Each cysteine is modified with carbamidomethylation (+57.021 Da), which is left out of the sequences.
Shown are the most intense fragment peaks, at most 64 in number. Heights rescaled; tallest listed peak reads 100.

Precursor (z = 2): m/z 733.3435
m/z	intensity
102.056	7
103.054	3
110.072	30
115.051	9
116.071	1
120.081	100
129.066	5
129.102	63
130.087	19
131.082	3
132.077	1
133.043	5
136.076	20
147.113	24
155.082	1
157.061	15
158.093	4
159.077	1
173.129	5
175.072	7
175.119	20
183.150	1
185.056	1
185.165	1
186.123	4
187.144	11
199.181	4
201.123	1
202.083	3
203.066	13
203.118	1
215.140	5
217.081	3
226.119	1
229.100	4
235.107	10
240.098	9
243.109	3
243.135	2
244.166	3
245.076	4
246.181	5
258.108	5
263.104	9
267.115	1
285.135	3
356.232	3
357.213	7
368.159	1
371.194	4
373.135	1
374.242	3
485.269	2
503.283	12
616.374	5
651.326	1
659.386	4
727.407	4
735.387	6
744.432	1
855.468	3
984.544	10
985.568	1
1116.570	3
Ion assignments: {"147.113": "y1 +K", "246.181": "y2 +V", "374.242": "y3 +Q", "503.283": "y4 +E", "616.374": "y5 +I", "744.432": "y6 +Q", "1116.570": "y9 +DEQ", "203.066": "b2 +SD", "129.102": "y1-H2O", "130.087": "y1-NH3", "356.232": "y3-H2O", "357.213": "y3-NH3", "485.269": "y4-H2O", "727.407": "y6-NH3", "855.468": "y7-NH3", "185.056": "b2-H2O", "175.072": "a2", "371.194": "internal QIE", "373.135": "internal DEQ", "102.056": "imm(E)", "120.081": "imm(F)"}
Call: SDFDEQQIEQVK (99%)
Modifications: none; Molecular formula: C62H96N16O25; Calculated monoisotopic mass: 1464.6733 Da; Precursor error: -0.5 ppm; Explained intensity: 55%; Backbone bonds with an ion: 8 of 11; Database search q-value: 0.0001; Precursor neutral mass: 1464.672 Da; Order not fixed by the main ion series: S1-D2, D4-Q6

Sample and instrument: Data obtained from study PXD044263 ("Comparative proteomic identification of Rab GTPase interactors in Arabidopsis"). Organism(s): Arabidopsis thaliana. The sample: strain: Col-0; material: roots; treatment: naphthyl acetic acid; dose: 5 µM; time: 3 days after treatment (17 days growth); medium: 0.3x Murashige and Skoog, 1% sucrose, liquid; extract: anti-GFP co-immunoprecipitation of crosslinked microsomes. Proteolytic enzyme: trypsin. Instrument for these spectra: Q Exactive.